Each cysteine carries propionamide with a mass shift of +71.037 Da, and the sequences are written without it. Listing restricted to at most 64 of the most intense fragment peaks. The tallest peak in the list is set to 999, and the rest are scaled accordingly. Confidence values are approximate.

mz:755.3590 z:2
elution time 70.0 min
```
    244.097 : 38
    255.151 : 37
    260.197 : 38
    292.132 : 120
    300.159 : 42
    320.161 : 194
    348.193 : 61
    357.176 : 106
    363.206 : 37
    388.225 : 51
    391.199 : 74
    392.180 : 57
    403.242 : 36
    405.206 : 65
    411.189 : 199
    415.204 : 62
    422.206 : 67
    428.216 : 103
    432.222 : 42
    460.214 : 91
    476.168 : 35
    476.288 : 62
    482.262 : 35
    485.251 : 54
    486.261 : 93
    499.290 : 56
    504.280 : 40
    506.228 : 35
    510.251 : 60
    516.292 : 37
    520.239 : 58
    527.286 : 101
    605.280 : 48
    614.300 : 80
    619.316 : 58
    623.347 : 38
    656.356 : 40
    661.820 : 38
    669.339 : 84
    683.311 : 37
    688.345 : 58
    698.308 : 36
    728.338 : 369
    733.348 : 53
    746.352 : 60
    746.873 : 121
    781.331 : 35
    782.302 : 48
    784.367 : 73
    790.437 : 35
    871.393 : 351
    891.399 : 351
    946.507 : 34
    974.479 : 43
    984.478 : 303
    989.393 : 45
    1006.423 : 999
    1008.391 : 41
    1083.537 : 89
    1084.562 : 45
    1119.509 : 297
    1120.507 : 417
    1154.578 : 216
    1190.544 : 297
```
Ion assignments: 1006.42 -> y7, 728.34 -> y5, 891.40 -> y6, 1119.51 -> y8, 1190.54 -> y9, 320.16 -> b3, 614.30 -> y4, 391.20 -> b4, 476.29 -> a5, 348.19 -> int(YAL), 746.35 -> precursor-H2O(2+), 619.32 -> b6, 392.18 -> int(LDY), 485.25 -> y3, 989.39 -> y7-NH3, 504.28 -> b5, 506.23 -> int(LDYN)
Match: VGYALDYNEYFR
Assignment confidence: very high, 99%
Modified residues: none; Elemental formula: C71H96N16O21; Calculated monoisotopic mass: 1508.6936 Da; Explained intensity: 45%; Backbone bonds with an ion: 7 of 11; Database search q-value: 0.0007; Peptide ends: one end was not made by the enzyme

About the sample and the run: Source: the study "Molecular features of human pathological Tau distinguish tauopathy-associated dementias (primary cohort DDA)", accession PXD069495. The sample was prepared from Homo sapiens. Recorded for this sample: material: cerebral cortex; clinical group: chronic traumatic encephalopathy; extract: sarkosyl-insoluble fraction. The digesting enzyme was trypsin. MS/MS acquired on timsTOF Pro.